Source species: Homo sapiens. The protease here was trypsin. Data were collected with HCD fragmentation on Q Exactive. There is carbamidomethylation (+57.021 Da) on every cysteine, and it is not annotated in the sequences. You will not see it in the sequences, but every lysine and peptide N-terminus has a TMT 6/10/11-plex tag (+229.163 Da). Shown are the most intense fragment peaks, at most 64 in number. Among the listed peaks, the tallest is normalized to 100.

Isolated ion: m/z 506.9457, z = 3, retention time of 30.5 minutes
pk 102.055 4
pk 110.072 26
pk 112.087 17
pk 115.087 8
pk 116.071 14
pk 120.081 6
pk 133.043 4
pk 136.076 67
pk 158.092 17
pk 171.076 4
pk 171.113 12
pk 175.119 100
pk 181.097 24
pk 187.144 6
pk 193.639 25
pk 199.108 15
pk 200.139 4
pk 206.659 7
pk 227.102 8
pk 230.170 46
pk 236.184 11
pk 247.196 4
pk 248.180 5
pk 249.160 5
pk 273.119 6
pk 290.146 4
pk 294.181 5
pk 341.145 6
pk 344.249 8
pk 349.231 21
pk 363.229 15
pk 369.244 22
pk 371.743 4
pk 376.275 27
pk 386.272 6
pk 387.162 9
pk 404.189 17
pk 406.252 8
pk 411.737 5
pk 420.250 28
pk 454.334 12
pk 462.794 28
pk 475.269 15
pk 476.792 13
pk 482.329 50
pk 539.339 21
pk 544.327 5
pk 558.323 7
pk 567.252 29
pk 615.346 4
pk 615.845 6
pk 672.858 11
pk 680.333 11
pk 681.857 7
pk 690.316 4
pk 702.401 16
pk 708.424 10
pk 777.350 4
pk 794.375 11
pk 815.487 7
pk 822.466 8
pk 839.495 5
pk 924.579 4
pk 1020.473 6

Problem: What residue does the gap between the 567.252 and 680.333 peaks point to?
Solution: The spacing comes out at 113.081. That corresponds to leucine or isoleucine (L/I), residue mass 113.084.

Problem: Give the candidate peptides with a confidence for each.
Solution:
1) RLPENLYNDR | 99%

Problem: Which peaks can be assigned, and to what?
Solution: 175.12 y(1)+ | 290.15 y(2)+ | 404.19 y(3)+ | 567.25 y(4)+ | 680.33 y(5)+ | 794.38 y(6)+ | 1020.47 y(8)+ | 386.27 b(1)+ | 193.64 b(1)++ | 363.23 b(4)++ | 839.50 b(5)+ | 420.25 b(5)++ | 476.79 b(6)++ | 558.32 b(7)++ | 615.35 b(8)++ | 672.86 b(9)++ | 158.09 y(1)-NH3+ | 273.12 y(2)-NH3+ | 387.16 y(3)-NH3+ | 777.35 y(6)-NH3+ | 482.33 b(2)-NH3+ | 708.42 b(4)-NH3+ | 822.47 b(5)-NH3+ | 411.74 b(5)-NH3++ | 199.11 PE-CO internal | 227.10 PE internal | 341.15 PEN internal | 102.06 immonium E | 112.09 immonium R-NH3 | 136.08 immonium Y | 230.17 whole tag | 615.85 b(8)++ iso1

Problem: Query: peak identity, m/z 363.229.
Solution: Ion b(4)++ is the peak at m/z 363.229: the first 4 residues (RLPE), charge 2+.